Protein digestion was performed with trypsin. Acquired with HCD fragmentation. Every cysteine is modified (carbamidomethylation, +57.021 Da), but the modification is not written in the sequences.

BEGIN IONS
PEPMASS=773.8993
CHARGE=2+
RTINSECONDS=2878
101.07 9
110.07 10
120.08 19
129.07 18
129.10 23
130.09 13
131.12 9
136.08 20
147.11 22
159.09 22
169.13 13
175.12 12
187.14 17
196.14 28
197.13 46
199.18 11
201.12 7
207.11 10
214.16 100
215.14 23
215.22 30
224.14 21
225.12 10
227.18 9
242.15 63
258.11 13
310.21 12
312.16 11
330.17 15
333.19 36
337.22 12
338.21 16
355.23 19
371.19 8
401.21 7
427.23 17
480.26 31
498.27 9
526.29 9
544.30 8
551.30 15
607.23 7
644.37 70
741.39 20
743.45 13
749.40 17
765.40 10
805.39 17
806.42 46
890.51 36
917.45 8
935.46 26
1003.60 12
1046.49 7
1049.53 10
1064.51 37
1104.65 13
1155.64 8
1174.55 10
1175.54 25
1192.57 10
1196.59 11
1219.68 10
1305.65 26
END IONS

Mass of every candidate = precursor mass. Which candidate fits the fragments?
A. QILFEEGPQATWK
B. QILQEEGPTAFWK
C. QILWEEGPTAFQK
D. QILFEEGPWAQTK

B, that is, QILQEEGPTAFWK. Matches among the b and y ions: 6 for A, 12 for B, 5 for C and 5 for D.

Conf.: very strong
Explained peaks: a1 at 101.07; imm(F) at 120.08; y1-18 at 129.10; y1-17 at 130.09; y1 at 147.11; imm(W) at 159.09; internal-IL-28 at 199.18; a2 at 214.16; b2-18 at 224.14; b2-17 at 225.12; internal-IL at 227.18; b2 at 242.15; internal-QE at 258.11; y2 at 333.19; b3-18 at 337.22; b3-17 at 338.21; b3 at 355.23; internal-LQE at 371.19; y3 at 480.26; y4 at 551.30; y6 at 749.40; y7 at 806.42; y8-18 at 917.45; y8 at 935.46; y9-18 at 1046.49; b10-18 at 1049.53; y9 at 1064.51; y10-18 at 1174.55; y10-17 at 1175.54; y10 at 1192.57; b11-18 at 1196.59; y11 at 1305.65